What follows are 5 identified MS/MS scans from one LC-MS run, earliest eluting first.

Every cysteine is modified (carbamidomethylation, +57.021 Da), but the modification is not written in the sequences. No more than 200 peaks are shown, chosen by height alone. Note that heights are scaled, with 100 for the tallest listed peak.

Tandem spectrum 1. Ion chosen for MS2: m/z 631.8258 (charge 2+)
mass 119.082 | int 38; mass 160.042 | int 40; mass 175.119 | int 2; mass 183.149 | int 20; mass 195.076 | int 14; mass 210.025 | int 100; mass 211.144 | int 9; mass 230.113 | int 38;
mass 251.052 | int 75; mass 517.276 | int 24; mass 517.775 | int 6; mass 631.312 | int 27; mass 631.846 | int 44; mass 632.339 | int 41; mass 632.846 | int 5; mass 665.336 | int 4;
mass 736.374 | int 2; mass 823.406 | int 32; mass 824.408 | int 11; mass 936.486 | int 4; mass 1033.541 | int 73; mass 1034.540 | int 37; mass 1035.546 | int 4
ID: TQPLSAYQAQR, probability 99%
Precursor error: -3.5 ppm; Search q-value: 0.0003
Assigned peaks:
- y1, 175.119
- y5, 665.336
- y6, 736.374
- y7, 823.406
- y8, 936.486
- y9, 1033.541
- y9^2, 517.276
- b2, 230.113
- y9^2+i, 517.775
- y7+i, 824.408
- y9+i, 1034.540
- y9+2i, 1035.546

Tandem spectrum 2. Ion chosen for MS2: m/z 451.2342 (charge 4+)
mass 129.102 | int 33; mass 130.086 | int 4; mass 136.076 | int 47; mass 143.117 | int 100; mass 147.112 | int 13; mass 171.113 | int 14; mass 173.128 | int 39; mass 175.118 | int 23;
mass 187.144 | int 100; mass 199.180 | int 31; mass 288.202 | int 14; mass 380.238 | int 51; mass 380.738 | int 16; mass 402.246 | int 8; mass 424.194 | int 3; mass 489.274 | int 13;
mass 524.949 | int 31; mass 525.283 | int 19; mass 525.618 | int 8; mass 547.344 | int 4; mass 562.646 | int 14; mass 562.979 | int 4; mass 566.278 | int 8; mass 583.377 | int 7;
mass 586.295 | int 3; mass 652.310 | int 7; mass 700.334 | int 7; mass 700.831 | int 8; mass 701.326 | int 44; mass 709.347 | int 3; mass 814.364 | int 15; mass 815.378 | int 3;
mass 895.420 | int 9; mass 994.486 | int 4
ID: GITINTAHVEYNSNIR, probability 99%
Precursor error: -2.3 ppm; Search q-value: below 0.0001
Assigned peaks:
- y1, 175.118
- y2, 288.202
- y3, 402.246
- y4, 489.274
- y7, 895.420
- y8, 994.486
- y9^2, 566.278
- y11^2, 652.310
- y12^2, 709.347
- b2, 171.113
- b13^2, 700.831
- y5-NH3, 586.295
- y12-H2O^2, 700.334
- a2, 143.117
- int(NTAH), 424.194
- Y immonium, 136.076

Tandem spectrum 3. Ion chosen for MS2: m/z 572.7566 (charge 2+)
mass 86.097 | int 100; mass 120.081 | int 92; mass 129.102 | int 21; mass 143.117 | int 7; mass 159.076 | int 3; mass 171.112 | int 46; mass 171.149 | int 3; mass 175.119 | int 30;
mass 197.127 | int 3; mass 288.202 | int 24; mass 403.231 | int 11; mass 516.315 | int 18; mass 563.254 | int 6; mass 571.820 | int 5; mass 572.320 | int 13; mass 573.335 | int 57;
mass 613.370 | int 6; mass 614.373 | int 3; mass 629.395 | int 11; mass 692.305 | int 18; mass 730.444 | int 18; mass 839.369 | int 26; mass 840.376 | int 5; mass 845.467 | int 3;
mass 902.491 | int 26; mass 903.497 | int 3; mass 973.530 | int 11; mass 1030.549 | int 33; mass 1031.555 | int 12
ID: TGFFECVER, probability 99%
Precursor error: -2.8 ppm; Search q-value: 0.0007
Assigned peaks:
- y1, 175.119
- y3, 403.231
- y4, 563.254
- y5, 692.305
- y6, 839.369
- b2, 159.076
- F immonium, 120.081
- y6+i, 840.376

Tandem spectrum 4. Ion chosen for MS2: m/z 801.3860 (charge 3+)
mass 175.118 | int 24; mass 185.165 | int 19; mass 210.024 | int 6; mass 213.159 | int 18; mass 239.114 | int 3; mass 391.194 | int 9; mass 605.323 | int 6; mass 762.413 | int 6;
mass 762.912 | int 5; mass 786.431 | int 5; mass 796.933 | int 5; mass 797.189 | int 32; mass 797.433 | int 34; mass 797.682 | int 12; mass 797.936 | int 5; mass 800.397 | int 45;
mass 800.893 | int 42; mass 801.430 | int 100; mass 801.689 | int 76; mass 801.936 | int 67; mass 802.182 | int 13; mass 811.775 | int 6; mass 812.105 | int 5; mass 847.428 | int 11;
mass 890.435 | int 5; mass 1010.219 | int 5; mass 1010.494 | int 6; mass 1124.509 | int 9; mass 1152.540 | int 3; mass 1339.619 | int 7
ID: VIVEGYTDSVGSANYNQTLSER, probability 90%
Precursor error: -1.5 ppm; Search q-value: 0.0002
Assigned peaks:
- y1, 175.118
- y3, 391.194
- y5, 605.323
- y7, 847.428
- y8, 1010.494
- y12, 1339.619
- b2, 213.159
- b7, 762.413
- a2, 185.165

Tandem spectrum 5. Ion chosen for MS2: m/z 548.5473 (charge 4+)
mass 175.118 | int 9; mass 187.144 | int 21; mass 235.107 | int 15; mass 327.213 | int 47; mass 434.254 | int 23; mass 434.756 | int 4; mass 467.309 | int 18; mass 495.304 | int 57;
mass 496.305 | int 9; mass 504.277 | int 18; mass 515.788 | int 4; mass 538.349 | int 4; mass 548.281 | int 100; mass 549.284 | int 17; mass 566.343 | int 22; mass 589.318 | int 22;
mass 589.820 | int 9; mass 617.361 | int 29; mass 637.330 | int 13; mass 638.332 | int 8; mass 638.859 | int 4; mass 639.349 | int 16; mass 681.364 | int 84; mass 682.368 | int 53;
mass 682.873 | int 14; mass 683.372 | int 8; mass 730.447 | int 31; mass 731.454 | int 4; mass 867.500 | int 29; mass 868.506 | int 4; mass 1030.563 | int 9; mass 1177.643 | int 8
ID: RGLPAADFSVFYHLLSIER, probability 99%
Precursor error: +0.7 ppm; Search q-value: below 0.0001
Assigned peaks:
- y1, 175.118
- y4, 504.277
- y5, 617.361
- y6, 730.447
- y7, 867.500
- y7^2, 434.254
- y8, 1030.563
- y8^2, 515.788
- y9, 1177.643
- y9^2, 589.318
- y10^2, 638.859
- b3, 327.213
- b5, 495.304
- b6, 566.343
- b7, 681.364
- a5, 467.309
- a6, 538.349
- int(FS), 235.107
- y7^2+i, 434.756
- b5+i, 496.305
- y9^2+i, 589.820
- b7+i, 682.368
- b7+2i, 683.372
- y6+i, 731.454
- y7+i, 868.506

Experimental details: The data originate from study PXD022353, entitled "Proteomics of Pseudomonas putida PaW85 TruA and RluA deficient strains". This one is from Pseudomonas putida KT2440. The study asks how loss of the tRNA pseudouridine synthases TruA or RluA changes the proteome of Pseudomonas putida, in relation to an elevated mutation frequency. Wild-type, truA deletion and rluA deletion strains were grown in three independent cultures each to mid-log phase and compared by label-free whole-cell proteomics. Sample conditions: strain: PaW85 (KT2440 isogenic); material: whole cells; genotype: truA deletion; medium: M9 glucose + casamino acids; time: mid-log phase. Digestion was done with trypsin. Spectra were acquired on LTQ Orbitrap XL.